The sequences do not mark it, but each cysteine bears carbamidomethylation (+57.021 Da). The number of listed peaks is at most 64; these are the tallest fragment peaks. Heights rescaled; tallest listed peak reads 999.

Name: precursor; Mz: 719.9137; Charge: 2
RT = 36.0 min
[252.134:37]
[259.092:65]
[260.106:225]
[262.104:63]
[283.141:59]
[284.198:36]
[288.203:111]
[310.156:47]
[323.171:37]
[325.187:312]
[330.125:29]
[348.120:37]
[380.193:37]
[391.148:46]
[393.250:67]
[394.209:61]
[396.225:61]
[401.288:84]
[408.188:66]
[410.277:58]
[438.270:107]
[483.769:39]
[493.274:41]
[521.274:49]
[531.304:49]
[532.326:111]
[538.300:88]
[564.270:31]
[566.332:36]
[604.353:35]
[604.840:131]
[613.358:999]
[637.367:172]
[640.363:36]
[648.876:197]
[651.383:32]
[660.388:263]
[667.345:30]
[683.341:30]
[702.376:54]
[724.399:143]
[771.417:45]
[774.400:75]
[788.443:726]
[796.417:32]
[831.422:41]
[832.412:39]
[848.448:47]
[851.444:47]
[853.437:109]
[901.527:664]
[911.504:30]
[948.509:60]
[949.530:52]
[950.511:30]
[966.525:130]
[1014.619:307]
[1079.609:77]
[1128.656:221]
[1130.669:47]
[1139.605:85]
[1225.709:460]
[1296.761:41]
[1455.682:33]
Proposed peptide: AAAPNLLQQMLLR 0.99
Formula: C63H111N19O17S
Precursor mass error: +0.2 ppm
Share of listed intensity explained: 71%
Cleavages seen: 10 of 12
Fragment ions: 288.203 y2, 401.288 y3, 532.326 y4, 660.388 y5, 788.443 y6, 901.527 y7, 1014.619 y8, 1128.656 y9, 1225.709 y10, 613.358 y10++, 1296.761 y11, 648.876 y11++, 538.300 b6, 651.383 b7, 771.417 y6-NH3, 604.840 y10-NH3++, 640.363 y11-NH3++, 408.188 b5-NH3, 521.274 b6-NH3, 260.106 internal QM, 283.141 internal APN, 325.187 internal PNL, 396.225 internal APNL, 438.270 internal PNLL, 566.332 internal PNLLQ

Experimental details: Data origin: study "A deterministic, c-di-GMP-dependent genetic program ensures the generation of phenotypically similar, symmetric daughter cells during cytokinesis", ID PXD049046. Biological source: Myxococcus xanthus. Cells with biotin 100 µM and cephalexin 35 µg/ml for 4 h; RIPA lysis, streptavidin bead enrichment, on-bead trypsin digest, C18 desalting; nanoLC C18 40 min gradient, Orbitrap Exploris 480, data-dependent acquisition. Proteolysis: trypsin. Instrument: Orbitrap Exploris 480, HCD.